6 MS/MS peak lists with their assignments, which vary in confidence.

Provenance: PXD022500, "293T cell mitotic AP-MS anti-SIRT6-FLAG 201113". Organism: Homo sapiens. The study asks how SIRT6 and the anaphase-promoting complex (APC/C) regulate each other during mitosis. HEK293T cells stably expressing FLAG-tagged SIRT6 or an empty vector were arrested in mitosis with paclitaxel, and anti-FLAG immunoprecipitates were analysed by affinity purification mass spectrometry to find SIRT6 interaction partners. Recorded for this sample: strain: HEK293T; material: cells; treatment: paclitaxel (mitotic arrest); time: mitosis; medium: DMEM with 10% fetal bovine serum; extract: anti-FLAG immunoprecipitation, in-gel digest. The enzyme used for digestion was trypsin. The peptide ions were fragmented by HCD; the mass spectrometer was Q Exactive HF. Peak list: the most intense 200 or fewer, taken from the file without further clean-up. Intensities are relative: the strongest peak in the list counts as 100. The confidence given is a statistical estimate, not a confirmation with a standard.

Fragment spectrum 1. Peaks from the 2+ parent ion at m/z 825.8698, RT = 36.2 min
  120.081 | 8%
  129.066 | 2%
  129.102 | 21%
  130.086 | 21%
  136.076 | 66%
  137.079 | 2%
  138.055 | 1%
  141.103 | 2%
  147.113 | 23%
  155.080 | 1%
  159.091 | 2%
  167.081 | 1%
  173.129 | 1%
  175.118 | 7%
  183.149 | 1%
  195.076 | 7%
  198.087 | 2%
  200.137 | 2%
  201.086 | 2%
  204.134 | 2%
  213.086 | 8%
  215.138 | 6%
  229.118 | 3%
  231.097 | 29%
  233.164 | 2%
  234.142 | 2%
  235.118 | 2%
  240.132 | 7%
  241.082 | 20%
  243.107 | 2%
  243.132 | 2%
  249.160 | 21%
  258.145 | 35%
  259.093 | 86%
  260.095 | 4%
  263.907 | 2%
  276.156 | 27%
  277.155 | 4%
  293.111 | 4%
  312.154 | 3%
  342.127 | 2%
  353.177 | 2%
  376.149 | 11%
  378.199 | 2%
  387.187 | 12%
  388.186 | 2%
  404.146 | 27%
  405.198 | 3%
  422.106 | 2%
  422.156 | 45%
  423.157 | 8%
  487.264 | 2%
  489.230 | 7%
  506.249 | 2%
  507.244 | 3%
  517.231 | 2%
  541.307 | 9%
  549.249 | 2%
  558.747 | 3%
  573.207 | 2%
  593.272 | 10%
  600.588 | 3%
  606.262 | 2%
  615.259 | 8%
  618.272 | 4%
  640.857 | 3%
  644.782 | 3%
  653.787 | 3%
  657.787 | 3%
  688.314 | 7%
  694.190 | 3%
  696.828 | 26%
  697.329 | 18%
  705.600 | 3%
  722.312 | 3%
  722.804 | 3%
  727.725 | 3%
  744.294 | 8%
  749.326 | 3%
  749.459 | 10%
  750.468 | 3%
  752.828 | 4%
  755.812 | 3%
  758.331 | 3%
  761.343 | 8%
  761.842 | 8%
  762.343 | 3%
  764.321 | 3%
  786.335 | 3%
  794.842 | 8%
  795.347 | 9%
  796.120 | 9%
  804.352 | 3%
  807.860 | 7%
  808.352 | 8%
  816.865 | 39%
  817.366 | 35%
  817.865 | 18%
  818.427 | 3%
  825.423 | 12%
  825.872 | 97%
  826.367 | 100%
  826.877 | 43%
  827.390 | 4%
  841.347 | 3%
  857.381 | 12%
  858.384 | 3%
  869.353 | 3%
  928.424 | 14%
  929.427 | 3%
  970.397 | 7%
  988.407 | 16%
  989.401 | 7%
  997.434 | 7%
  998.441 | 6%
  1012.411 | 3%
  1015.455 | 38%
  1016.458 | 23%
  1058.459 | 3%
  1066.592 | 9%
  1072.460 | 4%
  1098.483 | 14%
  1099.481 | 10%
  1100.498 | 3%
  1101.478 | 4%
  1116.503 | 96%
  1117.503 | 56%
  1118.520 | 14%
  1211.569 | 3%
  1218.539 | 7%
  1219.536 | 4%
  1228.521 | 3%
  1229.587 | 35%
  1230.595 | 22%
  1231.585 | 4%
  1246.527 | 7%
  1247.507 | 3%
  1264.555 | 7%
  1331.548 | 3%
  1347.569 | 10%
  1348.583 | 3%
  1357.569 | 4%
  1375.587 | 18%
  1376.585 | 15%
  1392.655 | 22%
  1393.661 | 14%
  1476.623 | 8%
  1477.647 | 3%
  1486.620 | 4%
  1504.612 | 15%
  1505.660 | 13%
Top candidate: EEYITSALESTEEK + a sodium ion in place of a proton (+21.982 Da) (site open)
Confidence: 90%
Source protein: Kinesin-like protein KIF11 (KIF11, P52732) | Organism: Homo sapiens
Labelled peaks: 147.113 y1+, 276.156 y2+, 405.198 y3+, 506.249 y4+, 593.272 y5+, 744.294 y6+, 857.381 y7+, 928.424 y8+, 1015.455 y9+, 1116.503 y10+, 558.747 y10++, 1229.587 y11+, 1392.655 y12+, 696.828 y12++, 761.343 y13++, 259.093 b2+, 422.156 b3+, 1058.459 b9+, 1246.527 b11+, 1375.587 b12+, 1504.612 b13+, 129.102 y1-H2O+, 130.086 y1-NH3+, 258.145 y2-H2O+, 387.187 y3-H2O+, 997.434 y9-H2O+, 1098.483 y10-H2O+, 1211.569 y11-H2O+, 688.314 y12-NH3++, 752.828 y13-NH3++, 241.082 b2-H2O+, 404.146 b3-H2O+, 517.231 b4-H2O+, 618.272 b5-H2O+, 1228.521 b11-H2O+, 1357.569 b12-H2O+, 1486.620 b13-H2O+, 231.097 a2+, 816.865 p-H2O++, 825.872 p++, 215.138 int IT, 249.160 int YI-CO, 277.155 int YI, 293.111 int EY, 378.199 int YIT, 507.244 int EYIT, 136.076 imm(Y), 137.079 imm(Y) isotope, 260.095 b2+ isotope, 423.157 b3+ isotope, 697.329 y12++ isotope, 761.842 y13++ isotope, 762.343 y13++ 2nd isotope, 817.366 p-H2O++ isotope, 817.865 p-H2O++ 2nd isotope, 826.367 p++ isotope, 826.877 p++ 2nd isotope, 858.384 y7+ isotope, 929.427 y8+ isotope, 998.441 y9-H2O+ isotope, 1016.458 y9+ isotope, 1099.481 y10-H2O+ isotope, 1117.503 y10+ isotope, 1230.595 y11+ isotope, 1376.585 b12+ isotope, 1393.661 y12+ isotope

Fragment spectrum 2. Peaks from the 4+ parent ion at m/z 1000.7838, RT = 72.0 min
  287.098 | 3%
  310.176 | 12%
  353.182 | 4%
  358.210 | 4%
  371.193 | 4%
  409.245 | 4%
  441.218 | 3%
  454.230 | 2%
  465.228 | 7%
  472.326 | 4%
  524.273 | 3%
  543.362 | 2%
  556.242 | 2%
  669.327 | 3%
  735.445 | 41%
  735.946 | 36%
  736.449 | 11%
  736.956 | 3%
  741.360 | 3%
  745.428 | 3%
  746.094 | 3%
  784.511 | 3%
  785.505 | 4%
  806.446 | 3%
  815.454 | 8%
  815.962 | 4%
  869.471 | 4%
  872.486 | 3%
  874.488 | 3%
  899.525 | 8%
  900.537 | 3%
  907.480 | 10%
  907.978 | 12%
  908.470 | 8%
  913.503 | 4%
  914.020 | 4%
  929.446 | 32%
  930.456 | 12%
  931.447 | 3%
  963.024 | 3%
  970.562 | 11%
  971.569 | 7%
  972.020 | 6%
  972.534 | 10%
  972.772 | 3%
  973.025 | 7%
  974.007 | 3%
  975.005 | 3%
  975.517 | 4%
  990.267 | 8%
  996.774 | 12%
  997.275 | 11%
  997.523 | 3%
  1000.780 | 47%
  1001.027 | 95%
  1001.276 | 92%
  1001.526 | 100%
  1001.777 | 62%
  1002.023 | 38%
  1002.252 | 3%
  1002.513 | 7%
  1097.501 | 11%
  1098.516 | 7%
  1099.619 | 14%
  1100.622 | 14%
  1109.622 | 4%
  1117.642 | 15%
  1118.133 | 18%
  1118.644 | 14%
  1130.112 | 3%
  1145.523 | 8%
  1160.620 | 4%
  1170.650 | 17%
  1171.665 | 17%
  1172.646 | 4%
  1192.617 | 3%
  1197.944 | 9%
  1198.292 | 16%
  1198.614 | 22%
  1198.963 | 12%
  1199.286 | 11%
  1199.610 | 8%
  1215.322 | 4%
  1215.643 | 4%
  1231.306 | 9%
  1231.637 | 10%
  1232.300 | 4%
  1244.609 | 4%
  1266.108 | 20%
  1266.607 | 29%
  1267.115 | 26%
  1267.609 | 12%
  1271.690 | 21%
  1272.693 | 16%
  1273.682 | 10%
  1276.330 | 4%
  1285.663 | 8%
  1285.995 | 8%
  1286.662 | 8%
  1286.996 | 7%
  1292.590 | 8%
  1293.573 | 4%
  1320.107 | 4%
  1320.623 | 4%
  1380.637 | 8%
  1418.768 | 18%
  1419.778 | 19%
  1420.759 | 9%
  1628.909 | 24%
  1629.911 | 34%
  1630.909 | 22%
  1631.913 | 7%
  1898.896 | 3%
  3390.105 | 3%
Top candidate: DGNASGTTLLEALDC[Carbamidomethyl]ILPPTRPTDKPLRLPLQDVYK with a sodium ion in place of a proton (+21.982 Da); the site is not settled
Confidence: 40%
Labelled peaks: 310.176 y2+, 409.245 y3+, 524.273 y4+, 735.445 y12++, 1117.642 y19++, 745.428 y19+++, 1099.619 y28+++, 972.020 y35++++, 287.098 b3+, 1380.637 b14+, 1266.108 b24++, 1197.944 b33+++, 1000.780 p++++, 454.230 int PLQD, 735.946 y12++ isotope, 736.449 y12++ 2nd isotope, 736.956 y12++ 3rd isotope, 1001.027 p++++ isotope, 1001.276 p++++ 2nd isotope, 1001.526 p++++ 3rd isotope, 1266.607 b24++ isotope, 1267.115 b24++ 2nd isotope, 1267.609 b24++ 3rd isotope

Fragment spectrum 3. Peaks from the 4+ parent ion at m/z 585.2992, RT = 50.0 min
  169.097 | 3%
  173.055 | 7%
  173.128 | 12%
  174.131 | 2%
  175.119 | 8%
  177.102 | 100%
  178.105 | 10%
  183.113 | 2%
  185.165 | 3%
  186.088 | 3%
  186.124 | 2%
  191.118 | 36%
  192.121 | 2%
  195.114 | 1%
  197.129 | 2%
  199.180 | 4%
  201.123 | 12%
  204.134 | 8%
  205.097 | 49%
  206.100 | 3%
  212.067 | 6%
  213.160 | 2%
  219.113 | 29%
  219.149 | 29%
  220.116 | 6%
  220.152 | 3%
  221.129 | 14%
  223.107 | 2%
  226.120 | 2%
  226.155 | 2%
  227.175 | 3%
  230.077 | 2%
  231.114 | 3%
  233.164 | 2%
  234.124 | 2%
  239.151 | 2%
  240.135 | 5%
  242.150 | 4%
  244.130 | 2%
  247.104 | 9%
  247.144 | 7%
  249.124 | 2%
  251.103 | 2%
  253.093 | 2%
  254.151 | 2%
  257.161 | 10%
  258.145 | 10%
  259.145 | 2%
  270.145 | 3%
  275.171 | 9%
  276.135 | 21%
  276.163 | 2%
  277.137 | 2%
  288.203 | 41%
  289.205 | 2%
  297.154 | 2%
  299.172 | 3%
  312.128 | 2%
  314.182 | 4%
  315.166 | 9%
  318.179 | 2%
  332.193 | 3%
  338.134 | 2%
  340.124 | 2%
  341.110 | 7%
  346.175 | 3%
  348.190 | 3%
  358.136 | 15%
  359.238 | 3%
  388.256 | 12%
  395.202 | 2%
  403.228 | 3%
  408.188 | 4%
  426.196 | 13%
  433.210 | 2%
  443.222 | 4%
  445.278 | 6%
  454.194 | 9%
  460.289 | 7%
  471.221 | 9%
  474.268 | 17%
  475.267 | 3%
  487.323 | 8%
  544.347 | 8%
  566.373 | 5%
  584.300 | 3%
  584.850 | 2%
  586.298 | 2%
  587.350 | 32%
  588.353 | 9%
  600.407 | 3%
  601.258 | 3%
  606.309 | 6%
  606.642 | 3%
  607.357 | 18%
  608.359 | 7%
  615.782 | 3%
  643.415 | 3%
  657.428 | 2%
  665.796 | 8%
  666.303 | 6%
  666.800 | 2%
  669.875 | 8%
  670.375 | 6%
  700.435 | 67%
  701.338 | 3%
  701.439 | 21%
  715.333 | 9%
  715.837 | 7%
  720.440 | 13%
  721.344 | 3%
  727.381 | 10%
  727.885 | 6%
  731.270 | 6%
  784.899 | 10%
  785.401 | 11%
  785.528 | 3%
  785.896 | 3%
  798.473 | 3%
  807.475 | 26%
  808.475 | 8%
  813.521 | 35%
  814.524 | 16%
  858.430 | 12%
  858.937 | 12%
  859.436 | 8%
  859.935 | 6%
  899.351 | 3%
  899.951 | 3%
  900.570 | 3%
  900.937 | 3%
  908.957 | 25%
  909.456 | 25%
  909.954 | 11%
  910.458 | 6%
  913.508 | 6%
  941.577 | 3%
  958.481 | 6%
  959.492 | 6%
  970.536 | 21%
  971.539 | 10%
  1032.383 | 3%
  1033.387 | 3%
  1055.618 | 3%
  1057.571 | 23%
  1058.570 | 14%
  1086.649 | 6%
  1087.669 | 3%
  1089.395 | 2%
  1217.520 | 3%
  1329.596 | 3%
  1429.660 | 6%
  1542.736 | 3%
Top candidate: GFAFVTFDDHDSVDK[Carbamidomethyl]IVIQK
Confidence: 70%
Labelled peaks: 275.171 y2+, 388.256 y3+, 487.323 y4+, 600.407 y5+, 785.528 y6+, 1086.649 y9+, 669.875 y11++, 727.381 y12++, 784.899 y13++, 858.430 y14++, 908.957 y15++, 606.309 y15+++, 958.481 y16++, 205.097 b2+, 276.135 b3+, 257.161 y2-H2O+, 258.145 y2-NH3+, 899.951 y15-H2O++, 177.102 a2+, 318.179 int AFV, 340.124 int HDS, 348.190 int FVT, 178.105 a2+ isotope, 206.100 b2+ isotope, 259.145 y2-NH3+ isotope, 277.137 b3+ isotope, 606.642 y15+++ isotope, 670.375 y11++ isotope, 727.885 y12++ isotope, 785.401 y13++ isotope, 785.896 y13++ 2nd isotope, 858.937 y14++ isotope, 859.436 y14++ 2nd isotope, 859.935 y14++ 3rd isotope, 909.456 y15++ isotope, 909.954 y15++ 2nd isotope, 910.458 y15++ 3rd isotope

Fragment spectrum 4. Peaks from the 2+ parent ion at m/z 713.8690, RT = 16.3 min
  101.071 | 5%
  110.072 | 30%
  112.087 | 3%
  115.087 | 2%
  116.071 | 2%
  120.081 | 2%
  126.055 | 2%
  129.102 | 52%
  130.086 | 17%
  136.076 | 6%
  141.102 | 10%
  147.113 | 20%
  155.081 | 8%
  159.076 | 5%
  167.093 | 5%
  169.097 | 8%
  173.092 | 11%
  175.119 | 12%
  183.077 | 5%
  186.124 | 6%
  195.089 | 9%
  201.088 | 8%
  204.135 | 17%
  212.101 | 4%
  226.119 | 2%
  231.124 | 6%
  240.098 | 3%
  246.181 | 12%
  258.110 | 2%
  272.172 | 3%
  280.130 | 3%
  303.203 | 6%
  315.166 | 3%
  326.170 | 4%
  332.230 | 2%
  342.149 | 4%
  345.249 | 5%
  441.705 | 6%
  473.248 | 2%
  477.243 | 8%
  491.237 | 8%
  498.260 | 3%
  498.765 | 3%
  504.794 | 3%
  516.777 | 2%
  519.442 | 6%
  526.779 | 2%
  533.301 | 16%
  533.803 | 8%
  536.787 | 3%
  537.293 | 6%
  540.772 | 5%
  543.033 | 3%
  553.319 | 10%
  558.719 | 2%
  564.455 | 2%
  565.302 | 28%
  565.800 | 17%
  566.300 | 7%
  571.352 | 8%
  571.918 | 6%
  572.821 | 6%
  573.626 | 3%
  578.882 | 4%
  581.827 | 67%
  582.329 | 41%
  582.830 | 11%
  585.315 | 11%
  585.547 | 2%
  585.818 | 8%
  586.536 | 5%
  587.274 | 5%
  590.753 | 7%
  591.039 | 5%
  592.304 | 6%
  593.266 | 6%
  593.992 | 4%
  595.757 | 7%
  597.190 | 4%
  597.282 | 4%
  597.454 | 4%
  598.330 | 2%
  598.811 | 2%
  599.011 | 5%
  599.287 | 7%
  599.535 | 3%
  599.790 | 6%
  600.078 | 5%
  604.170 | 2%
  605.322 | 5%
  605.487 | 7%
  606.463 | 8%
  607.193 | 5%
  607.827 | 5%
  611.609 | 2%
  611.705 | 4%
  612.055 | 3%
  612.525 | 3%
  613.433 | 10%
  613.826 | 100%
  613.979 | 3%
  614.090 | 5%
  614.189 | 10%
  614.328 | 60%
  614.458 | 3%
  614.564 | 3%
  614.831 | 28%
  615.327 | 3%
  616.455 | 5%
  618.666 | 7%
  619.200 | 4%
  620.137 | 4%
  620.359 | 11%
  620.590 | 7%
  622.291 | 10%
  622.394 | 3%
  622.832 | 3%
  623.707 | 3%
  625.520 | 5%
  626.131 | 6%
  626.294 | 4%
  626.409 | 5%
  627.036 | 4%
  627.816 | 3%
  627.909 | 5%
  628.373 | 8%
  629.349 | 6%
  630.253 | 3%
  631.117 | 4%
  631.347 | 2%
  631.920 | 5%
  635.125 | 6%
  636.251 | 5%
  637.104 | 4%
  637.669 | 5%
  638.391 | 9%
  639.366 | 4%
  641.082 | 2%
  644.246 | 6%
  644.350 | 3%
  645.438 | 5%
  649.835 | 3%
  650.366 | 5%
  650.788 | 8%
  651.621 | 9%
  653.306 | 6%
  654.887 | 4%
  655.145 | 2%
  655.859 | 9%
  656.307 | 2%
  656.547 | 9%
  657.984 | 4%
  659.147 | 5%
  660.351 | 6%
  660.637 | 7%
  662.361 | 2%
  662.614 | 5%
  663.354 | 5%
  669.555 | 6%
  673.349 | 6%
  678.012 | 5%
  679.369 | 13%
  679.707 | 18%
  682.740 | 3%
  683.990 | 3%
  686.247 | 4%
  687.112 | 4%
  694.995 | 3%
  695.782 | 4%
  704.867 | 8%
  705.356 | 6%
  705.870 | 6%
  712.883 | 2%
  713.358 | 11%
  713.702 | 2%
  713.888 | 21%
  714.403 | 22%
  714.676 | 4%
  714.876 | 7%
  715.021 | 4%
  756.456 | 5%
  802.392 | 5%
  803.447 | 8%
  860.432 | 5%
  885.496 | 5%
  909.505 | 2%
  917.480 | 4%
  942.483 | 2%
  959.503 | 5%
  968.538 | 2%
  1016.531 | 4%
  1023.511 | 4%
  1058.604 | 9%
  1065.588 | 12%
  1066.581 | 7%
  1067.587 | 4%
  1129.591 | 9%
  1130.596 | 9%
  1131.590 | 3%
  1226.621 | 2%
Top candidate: EAPPM[Oxidation]EK[Carbamidomethyl]PEVVK
Confidence: 45%
Competing matches: EAPPM[Oxidation]EKPE[Carbamidomethyl]VVK (prob. 25%)
Labelled peaks (best match): 147.113 y1+, 246.181 y2+, 345.249 y3+, 571.352 y5+, 756.456 y6+, 885.496 y7+, 516.777 y8++, 1129.591 y9+, 565.302 y9++, 613.826 y10++, 201.088 b2+, 129.102 y1-H2O+, 130.086 y1-NH3+, 968.538 y8-CH4SO+, 1065.588 y9-CH4SO+, 533.301 y9-CH4SO++, 581.827 y10-CH4SO++, 605.322 y10-NH3++, 183.077 b2-H2O+, 280.130 b3-H2O+, 173.092 a2+, 704.867 p-H2O++, 705.356 p-NH3++, 326.170 int PEV, 342.149 int PPM[Oxidation], 656.307 int PPM[Oxidation]EK[Carbamidomethyl], 533.803 y9-CH4SO++ isotope, 565.800 y9++ isotope, 566.300 y9++ 2nd isotope, 582.329 y10-CH4SO++ isotope, 582.830 y10-CH4SO++ 2nd isotope, 1130.596 y9+ isotope, 1131.590 y9+ 2nd isotope

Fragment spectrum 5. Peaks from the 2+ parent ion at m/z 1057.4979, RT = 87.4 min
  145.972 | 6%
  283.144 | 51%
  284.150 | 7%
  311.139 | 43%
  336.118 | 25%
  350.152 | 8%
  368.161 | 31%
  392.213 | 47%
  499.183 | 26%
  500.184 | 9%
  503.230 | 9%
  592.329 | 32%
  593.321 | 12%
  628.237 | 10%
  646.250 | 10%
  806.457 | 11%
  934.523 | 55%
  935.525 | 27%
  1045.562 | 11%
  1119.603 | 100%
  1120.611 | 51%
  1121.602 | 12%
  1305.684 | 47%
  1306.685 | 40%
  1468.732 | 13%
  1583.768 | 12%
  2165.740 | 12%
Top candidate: GDYYEAHQM[Oxidation]YRTLFFR picked at isotope +1
Confidence: 50%
Competing matches: GDYYEAH[Oxidation]QMYRTLFFR picked at isotope +1 (prob. 5%)
Labelled peaks (best match): 336.118 b3+, 499.183 b4+, 628.237 b5+, 1468.732 y11-NH3+, 500.184 b4+ isotope

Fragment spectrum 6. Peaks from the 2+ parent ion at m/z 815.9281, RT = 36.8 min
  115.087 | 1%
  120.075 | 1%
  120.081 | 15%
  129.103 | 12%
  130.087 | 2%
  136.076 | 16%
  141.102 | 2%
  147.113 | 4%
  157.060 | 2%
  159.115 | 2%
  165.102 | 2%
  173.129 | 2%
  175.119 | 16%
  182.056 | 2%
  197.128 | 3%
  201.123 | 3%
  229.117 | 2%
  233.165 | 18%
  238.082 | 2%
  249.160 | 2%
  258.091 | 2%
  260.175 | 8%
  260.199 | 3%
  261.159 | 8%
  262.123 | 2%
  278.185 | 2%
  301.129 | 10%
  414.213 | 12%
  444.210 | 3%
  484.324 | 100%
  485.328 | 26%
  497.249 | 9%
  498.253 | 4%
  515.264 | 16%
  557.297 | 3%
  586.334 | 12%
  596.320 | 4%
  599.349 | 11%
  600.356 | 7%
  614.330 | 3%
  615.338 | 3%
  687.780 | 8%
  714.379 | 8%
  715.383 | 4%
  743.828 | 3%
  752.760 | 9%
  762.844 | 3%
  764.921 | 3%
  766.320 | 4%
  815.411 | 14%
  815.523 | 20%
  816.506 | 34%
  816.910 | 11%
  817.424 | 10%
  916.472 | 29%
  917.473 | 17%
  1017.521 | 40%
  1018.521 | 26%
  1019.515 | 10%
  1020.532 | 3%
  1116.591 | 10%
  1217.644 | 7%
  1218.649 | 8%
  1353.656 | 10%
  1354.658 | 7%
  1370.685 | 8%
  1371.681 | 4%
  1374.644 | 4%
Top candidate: IFH[Oxidation]TVTTTDDPVIR
Confidence: 90%
Mods: oxidation on H3 | Source protein: Eukaryotic translation initiation factor 3 subunit D (EIF3D, O15371) | Organism: Homo sapiens
Labelled peaks: 175.119 y1+, 484.324 y4+, 599.349 y5+, 714.379 y6+, 916.472 y8+, 1017.521 y9+, 1116.591 y10+, 1217.644 y11+, 1370.685 y12+, 261.159 b2+, 414.213 b3+, 515.264 b4+, 614.330 b5+, 1353.656 y12-NH3+, 497.249 b4-H2O+, 596.320 b5-H2O+, 233.165 a2+, 586.334 a5+, 173.129 int TV-CO, 197.128 int PV, 201.123 int TV, 301.129 int FH[Oxidation], 120.081 imm(F), 485.328 y4+ isotope, 498.253 b4-H2O+ isotope, 600.356 y5+ isotope, 715.383 y6+ isotope, 917.473 y8+ isotope, 1018.521 y9+ isotope, 1019.515 y9+ 2nd isotope, 1218.649 y11+ isotope, 1354.658 y12-NH3+ isotope, 1371.681 y12+ isotope